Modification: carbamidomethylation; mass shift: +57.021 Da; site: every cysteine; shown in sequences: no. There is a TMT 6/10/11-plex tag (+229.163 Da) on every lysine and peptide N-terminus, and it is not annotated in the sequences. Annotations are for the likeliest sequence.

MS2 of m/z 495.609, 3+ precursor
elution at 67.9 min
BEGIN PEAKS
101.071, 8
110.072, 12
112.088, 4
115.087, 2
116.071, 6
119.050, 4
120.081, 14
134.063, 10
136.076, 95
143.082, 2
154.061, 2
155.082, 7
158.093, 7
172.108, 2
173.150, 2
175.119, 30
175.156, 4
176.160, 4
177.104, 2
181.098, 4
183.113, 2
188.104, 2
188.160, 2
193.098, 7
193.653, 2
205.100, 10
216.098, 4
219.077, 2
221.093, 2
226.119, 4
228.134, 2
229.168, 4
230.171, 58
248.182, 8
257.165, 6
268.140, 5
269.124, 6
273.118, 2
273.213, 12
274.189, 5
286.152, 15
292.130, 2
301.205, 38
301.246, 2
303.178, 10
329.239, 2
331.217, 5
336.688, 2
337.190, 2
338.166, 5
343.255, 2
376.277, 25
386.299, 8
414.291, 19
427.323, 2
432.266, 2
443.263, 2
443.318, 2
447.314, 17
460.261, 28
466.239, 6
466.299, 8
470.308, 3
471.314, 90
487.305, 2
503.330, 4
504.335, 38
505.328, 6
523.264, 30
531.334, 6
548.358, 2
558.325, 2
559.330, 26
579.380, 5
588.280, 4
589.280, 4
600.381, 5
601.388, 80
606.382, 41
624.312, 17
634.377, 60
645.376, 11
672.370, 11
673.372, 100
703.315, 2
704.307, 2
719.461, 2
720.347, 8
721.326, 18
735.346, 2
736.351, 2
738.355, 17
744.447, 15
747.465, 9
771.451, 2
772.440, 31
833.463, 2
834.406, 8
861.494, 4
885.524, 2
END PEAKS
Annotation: 136.076 [immonium Y]; 471.314 [b3+]; 634.377 [b4+]; 230.171 [cleaved tag]; 606.382 [a4+]; 301.205 [b1+]; 175.119 [y1+]; 523.264 [y4+]; 414.291 [b2+]; 721.326 [y6-NH3+]; 738.355 [y6+]; 624.312 [y5+]; 286.152 [y2-NH3+]; 273.213 [a1+]; 303.178 [y2+]; 747.465 [b5+]; 720.347 [y6-H2O+]; 386.299 [a2+]; 101.071 [immonium Q]; 834.406 [y7-NH3+]; 193.098 [int GY-CO]; 158.093 [y1-NH3+]; 466.239 [y3+]; 216.098 [int NT]; 861.494 [b6+]; 112.088 [immonium R-NH3]; 719.461 [a5+]; 188.104 [int NT-CO]; 221.093 [int GY]; 228.134 [int LN]; 292.130 [int YQ]; 443.318 [a3+]; 273.118 [int NTG]
Best match: AIGYLNTGYQR (0.99)
Intensity explained: 51%
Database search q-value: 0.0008
Protein: Alpha-2-macroglobulin (A2M, A0ABI7YCN6)
Residues: 994-1004
Measured neutral mass: 1483.805 Da

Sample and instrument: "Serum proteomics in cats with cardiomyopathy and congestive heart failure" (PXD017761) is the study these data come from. The material is from Felis catus. Experimental condition: material: serum. enzyme=trypsin. Tandem mass spectra were obtained on Q Exactive.